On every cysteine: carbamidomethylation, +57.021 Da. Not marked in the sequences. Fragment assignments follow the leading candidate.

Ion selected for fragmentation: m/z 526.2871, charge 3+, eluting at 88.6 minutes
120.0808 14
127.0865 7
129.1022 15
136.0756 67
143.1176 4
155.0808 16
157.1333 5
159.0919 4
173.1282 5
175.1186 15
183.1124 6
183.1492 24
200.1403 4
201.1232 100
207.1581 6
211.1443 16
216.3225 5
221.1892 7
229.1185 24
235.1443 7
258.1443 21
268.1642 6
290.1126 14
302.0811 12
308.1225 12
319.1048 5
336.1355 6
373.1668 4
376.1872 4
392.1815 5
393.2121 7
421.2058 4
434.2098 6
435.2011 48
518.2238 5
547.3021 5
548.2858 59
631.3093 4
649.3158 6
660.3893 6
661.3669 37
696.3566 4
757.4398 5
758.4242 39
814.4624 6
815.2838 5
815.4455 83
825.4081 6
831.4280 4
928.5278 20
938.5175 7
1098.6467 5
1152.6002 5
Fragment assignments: nothing assigned
Leading candidate: unassigned
Observed mass: 1575.839 Da

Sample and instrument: Organism: Homo sapiens. Sample conditions: material: depleted plasma; treatment: adalimumab; clinical group: axial spondyloarthritis, non-responder. Proteins were cut into peptides with trypsin. Run on Q Exactive HF.